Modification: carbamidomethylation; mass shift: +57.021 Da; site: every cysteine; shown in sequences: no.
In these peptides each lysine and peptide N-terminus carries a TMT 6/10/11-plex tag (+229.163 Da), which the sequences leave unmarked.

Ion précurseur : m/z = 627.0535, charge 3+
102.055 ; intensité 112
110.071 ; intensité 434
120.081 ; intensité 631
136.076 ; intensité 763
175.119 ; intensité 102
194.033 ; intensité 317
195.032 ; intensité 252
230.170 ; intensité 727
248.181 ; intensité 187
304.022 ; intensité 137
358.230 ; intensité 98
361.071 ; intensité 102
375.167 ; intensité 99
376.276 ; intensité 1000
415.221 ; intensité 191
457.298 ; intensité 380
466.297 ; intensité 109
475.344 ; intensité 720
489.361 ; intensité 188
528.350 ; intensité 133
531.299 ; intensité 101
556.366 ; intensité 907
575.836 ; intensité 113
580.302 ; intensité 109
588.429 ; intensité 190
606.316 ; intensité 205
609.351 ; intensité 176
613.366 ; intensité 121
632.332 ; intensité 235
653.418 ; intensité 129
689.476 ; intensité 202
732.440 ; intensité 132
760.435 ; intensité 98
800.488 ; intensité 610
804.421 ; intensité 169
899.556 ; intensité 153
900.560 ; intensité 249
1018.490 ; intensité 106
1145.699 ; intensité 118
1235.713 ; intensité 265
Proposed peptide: QVVPFVYQTIVK
Chance of being right: 99%
Modifications: only the fixed ones; Precursor error: +0.1 ppm; Bond coverage: 10 of 11; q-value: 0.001; Organism: Homo sapiens; Neutral mass: 1878.139 Da
Annotated peaks:
376.276 y1
556.366 b3
136.076 imm Y
230.170 whole tag
475.344 y2
120.081 imm F
800.488 b5
457.298 b2
689.476 y4
588.429 y3
899.556 b6
653.418 b4
358.230 b1

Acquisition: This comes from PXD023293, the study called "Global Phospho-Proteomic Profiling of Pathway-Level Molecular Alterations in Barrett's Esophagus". Derived from Homo sapiens. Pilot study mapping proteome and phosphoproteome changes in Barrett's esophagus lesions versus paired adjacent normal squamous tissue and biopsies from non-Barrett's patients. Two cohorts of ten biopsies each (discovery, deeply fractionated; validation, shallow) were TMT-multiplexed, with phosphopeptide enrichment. Sample conditions: material: esophageal biopsy; multiplexed: Barrett's esophagus, paired adjacent normal and non-Barrett's control biopsies. Proteins were subjected to digestion with trypsin. Spectrometer: Q Exactive HF-X. Multiply charged fragments may be listed at their singly charged m/z, since the data were charge-deconvoluted.